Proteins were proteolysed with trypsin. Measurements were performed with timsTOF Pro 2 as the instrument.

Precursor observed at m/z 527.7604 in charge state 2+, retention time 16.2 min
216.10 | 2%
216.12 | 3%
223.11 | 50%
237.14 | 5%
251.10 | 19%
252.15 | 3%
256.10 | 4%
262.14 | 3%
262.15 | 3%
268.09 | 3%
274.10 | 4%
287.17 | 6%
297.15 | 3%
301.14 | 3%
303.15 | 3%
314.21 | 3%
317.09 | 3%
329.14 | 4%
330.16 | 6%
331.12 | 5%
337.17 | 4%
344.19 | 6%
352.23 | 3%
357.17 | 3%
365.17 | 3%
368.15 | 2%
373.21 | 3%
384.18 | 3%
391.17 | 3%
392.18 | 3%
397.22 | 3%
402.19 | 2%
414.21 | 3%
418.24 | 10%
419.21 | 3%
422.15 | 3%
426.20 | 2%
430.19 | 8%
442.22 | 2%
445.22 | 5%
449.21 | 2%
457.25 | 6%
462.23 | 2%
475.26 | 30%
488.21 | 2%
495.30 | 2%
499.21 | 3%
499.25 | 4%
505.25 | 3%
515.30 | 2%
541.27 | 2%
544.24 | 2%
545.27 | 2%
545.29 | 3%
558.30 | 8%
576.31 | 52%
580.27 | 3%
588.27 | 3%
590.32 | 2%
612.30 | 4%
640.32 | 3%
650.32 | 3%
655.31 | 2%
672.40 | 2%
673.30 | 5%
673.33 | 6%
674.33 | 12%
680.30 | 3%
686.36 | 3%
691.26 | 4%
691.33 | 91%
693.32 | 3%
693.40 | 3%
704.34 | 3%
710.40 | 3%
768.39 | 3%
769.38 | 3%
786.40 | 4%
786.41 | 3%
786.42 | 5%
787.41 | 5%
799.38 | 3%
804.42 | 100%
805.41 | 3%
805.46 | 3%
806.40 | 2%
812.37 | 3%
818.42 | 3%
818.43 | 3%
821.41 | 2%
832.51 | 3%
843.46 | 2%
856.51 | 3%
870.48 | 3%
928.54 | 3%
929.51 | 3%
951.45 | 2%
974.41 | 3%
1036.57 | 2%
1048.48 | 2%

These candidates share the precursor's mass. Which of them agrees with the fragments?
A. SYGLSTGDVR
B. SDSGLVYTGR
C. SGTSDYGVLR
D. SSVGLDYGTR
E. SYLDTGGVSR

E, i.e. SYLDTGGVSR. Ion types: b and y; matched: 2 for A, 0 for B, 0 for C, 0 for D and 7 for E.

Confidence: very high
Annotated peaks: 223.11 (a2+) | 251.10 (b2+) | 262.15 (y2+) | 274.10 (int DTG) | 330.16 (int LDT) | 331.12 (int DTGG) | 337.17 (y7-H2O++) | 344.19 (y3-NH3+) | 418.24 (y4+) | 457.25 (y5-H2O+) | 475.26 (y5+) | 558.30 (y6-H2O+) | 576.31 (y6+) | 673.33 (y7-H2O+) | 691.33 (y7+) | 786.41 (y8-H2O+) | 804.42 (y8+)